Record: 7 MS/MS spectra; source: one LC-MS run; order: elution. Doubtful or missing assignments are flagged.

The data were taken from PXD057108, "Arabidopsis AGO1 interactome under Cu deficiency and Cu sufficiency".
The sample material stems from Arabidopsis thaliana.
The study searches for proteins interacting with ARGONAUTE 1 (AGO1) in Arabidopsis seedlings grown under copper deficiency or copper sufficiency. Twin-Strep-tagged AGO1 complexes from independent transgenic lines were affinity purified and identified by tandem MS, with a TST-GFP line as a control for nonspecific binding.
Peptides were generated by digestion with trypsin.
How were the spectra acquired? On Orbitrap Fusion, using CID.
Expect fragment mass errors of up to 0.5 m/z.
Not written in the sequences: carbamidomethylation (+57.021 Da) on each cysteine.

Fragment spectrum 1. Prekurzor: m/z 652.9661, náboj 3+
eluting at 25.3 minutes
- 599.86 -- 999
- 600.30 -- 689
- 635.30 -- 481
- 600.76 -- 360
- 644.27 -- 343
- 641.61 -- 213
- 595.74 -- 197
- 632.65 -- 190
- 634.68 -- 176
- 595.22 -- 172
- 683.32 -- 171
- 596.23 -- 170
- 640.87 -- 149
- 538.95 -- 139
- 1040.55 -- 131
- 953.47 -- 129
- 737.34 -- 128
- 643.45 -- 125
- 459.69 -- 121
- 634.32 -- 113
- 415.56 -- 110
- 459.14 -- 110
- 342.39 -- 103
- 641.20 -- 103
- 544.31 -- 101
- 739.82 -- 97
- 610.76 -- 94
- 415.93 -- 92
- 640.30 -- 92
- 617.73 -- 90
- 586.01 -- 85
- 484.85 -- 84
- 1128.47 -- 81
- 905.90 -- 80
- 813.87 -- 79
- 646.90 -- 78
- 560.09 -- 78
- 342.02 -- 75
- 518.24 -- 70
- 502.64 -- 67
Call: GRSGSTHFSSTDSGNFQGK
Estimated confidence: 90%
Theoretical neutral mass: 1955.8722 Da
What each peak is:
- 342.39: b7 2+
- 415.56: b8 2+
- 459.69: b9 2+
- 502.64: b10 2+
- 518.24: a6
- 544.31: b11-H2O 2+
- 610.76: b12 2+
- 634.32: y18 3+
- 646.90: precursor-H2O 3+
- 683.32: b7
- 737.34: y7
- 739.82: b15 2+
- 905.90: b18 2+
- 953.47: y9
- 1040.55: y10

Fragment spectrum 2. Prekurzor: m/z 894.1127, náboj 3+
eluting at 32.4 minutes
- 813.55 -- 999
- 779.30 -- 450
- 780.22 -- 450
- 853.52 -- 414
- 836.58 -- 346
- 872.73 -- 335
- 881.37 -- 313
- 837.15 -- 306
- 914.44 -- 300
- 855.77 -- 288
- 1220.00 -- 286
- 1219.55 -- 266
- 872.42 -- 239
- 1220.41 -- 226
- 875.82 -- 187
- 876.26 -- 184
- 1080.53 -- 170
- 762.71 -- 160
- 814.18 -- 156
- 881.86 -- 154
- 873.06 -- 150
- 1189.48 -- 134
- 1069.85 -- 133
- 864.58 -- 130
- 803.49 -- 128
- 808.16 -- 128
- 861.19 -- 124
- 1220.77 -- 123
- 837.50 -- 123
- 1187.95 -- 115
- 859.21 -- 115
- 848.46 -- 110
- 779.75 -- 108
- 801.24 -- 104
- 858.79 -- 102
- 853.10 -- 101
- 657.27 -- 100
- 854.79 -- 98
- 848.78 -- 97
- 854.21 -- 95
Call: LQPSKDM(ox)SQVNQQVQVPVSHEER as its M+1 isotope
Estimated confidence: 60%
What each peak is:
- 657.27: y5
- 813.55: y21 3+
- 853.52: y7
- 864.58: b15 2+
- 914.44: b16 2+
- 1080.53: y9
- 1220.00: y21 2+

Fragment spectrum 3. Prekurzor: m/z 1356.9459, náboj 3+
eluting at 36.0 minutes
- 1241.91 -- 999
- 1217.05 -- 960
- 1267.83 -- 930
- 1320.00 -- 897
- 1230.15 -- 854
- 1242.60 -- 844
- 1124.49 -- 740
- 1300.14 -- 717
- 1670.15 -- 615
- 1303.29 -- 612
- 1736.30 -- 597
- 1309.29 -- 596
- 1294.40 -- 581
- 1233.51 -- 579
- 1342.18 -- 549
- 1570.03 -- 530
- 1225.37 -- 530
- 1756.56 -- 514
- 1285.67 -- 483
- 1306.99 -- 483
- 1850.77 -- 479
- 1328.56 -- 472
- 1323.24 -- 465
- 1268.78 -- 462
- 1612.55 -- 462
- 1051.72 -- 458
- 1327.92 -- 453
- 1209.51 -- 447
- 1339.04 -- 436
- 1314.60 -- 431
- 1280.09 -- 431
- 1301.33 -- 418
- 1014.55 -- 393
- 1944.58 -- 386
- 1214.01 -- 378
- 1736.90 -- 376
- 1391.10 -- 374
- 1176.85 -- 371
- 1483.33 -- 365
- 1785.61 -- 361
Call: LGKEESAESASSSGTGTTEGEKQQQQSGSTEEQDTFFGK as its M+1 isotope
Estimated confidence: 55%
What each peak is:
- 1300.14: y37 3+
- 1391.10: b28 2+
- 1612.55: y31 2+
- 1756.56: y34 2+
- 1785.61: b35 2+

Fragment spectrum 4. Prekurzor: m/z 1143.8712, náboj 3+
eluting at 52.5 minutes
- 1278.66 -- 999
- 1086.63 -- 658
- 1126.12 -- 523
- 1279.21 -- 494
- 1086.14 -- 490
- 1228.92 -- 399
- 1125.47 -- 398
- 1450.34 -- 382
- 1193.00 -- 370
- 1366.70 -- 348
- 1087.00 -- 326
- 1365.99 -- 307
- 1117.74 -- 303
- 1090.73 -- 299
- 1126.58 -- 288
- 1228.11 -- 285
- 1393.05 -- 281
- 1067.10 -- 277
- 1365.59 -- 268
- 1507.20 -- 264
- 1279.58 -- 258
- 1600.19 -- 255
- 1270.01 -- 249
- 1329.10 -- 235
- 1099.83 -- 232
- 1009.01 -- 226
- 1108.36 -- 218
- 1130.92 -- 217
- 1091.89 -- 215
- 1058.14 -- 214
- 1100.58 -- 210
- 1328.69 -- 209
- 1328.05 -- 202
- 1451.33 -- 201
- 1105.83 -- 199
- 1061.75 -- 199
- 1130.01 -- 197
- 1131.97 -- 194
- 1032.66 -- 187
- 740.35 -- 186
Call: MVGENNEVTANVGGGSSSNKMPTLEEYGTN(deam)LTK
Estimated confidence: 35%
Competing matches: MVGENNEVTANVGGGSSSN(deam)KMPTLEEYGTNLTK (30%); MVGENNEVTAN(deam)VGGGSSSNKMPTLEEYGTNLTK (5%)
These differ only in where the modification sits.
What each peak is (first sequence):
- 1032.66: b21 2+
- 1058.14: y20 2+
- 1086.63: y21 2+
- 1100.58: y32 3+
- 1193.00: y23 2+
- 1228.92: y24 2+
- 1279.21: y25 2+
- 1329.10: y26 2+
- 1366.70: y12
- 1393.05: y27 2+
- 1450.34: y28 2+
- 1507.20: y29 2+
- 1600.19: y31 2+

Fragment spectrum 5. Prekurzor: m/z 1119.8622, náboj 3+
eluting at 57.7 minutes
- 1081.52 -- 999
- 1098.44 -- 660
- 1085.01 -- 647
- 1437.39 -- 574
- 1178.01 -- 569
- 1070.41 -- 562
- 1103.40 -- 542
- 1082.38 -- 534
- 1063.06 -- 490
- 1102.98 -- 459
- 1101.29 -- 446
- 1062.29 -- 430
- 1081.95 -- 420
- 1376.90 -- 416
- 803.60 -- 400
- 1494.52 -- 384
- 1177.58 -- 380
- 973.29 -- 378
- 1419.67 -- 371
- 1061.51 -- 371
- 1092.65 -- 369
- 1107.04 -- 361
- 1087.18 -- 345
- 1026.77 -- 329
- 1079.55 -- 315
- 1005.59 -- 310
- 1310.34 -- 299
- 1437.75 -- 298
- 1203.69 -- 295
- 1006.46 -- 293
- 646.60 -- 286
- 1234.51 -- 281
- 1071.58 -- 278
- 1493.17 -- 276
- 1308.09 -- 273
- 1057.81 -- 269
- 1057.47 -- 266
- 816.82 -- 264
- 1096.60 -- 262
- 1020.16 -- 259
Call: VSNALEEFLVDCSGDDNAEKTPETAFQNKK as its M+1 isotope
Estimated confidence: 90%
Theoretical neutral mass: 3355.5514 Da
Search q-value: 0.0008
What each peak is:
- 646.60: y5-H2O or y11 2+
- 1057.81: y28 3+
- 1063.06: y9
- 1102.98: b10
- 1178.01: y21 2+
- 1234.51: y22 2+
- 1308.09: y23 2+

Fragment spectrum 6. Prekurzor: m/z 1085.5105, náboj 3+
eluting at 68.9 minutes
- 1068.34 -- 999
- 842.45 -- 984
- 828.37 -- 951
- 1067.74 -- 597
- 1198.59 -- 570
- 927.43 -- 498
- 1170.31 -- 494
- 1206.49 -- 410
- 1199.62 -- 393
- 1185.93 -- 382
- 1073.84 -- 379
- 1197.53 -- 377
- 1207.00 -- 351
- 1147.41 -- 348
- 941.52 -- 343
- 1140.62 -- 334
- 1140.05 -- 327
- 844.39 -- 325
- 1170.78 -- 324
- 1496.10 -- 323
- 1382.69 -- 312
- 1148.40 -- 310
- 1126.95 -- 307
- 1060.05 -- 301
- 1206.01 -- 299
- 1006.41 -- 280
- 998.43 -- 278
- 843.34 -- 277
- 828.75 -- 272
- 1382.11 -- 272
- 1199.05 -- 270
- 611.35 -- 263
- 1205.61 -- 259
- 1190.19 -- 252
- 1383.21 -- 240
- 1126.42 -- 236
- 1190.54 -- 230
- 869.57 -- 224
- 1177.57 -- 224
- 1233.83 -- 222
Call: IEDAIDQAIEWLDGNQLAEADEFEDKM(ox)K as its M+2 isotope
Estimated confidence: 35%
What each peak is:
- 842.45: y14 2+ or b15 2+
- 998.43: b18 2+ or y26-H2O 3+
- 1190.19: y20-H2O 2+
- 1199.05: y20 2+

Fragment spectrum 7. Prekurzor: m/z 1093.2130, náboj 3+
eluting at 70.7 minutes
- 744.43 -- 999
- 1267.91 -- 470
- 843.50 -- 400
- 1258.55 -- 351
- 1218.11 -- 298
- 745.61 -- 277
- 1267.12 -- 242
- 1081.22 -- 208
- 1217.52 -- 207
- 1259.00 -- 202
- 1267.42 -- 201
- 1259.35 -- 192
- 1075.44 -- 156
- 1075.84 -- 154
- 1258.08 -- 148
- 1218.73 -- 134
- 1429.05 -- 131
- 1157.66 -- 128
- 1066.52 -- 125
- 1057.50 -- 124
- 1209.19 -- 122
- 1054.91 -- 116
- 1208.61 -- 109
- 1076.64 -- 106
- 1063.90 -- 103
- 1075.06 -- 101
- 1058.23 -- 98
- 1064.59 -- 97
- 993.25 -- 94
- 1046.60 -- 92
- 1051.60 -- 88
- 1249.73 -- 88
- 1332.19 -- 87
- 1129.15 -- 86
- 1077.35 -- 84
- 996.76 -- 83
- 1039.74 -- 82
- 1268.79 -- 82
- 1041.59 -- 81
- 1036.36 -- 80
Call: ETAAELFGEEGTWARGESVVSNLVPVQSASR as its M+1 isotope
Estimated confidence: 60%
What each peak is:
- 744.43: y7
- 745.61: y7 13C
- 843.50: y8
- 1051.60: b20-H2O 2+
- 1077.35: b10
- 1157.66: y11
- 1208.61: b23-H2O 2+
- 1217.52: b12-H2O or b23 2+
- 1258.55: y24 2+
- 1267.12: b24 2+